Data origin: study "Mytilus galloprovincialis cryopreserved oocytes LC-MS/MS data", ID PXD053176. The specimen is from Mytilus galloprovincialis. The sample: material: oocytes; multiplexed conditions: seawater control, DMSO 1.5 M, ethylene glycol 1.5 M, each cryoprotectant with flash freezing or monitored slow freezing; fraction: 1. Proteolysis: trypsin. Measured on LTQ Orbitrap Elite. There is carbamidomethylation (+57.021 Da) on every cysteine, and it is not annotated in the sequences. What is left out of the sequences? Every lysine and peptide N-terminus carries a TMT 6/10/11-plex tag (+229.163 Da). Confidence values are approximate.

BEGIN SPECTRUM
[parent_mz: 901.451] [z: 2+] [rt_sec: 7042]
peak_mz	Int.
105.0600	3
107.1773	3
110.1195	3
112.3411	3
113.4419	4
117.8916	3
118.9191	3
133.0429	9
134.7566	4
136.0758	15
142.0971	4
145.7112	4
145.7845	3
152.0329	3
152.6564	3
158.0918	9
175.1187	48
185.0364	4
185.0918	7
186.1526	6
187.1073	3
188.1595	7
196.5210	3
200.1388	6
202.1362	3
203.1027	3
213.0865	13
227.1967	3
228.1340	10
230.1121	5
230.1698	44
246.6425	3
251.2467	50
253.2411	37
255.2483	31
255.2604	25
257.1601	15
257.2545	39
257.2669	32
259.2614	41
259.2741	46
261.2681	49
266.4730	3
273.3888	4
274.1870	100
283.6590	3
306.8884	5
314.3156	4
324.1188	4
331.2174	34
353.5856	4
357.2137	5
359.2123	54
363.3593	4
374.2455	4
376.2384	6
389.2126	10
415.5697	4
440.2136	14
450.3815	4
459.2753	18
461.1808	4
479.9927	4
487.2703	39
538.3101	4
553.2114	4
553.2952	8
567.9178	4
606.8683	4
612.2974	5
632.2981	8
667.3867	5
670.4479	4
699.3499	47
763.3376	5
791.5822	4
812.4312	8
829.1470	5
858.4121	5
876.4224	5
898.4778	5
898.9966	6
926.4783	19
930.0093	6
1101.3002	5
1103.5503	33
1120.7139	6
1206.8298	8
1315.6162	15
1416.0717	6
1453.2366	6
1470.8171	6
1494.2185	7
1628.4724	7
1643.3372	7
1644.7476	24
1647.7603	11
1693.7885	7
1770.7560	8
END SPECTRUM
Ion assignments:
274.1870  y2
359.2123  b1
175.1187  y1
699.3499  b4
230.1698  tag ion
487.2703  b2
331.2174  a1
1103.5503  y9
926.4783  b6
459.2753  a2
1315.6162  y11
257.1601  y2-NH3
440.2136  internal PDLN
389.2126  y3
158.0918  y1-NH3
632.2981  y5
553.2952  internal PDLNL
812.4312  b5
763.3376  y6
898.4778  a6
858.4121  y7-H2O
876.4224  y7
Proposed sequence: EQPDLNLMNEDVR
P(correct): 0.99
Mods: only the fixed ones | Chemical formula: C72[13C]4H125N20[15N]O27S | Calculated monoisotopic mass: 1800.8879 Da | Share of listed intensity explained: 43% | Backbone bonds with an ion: 10 of 12 | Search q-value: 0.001 | Neutral mass: 1800.887 Da | Residues whose order the peaks leave open: P3-D4, N9-E10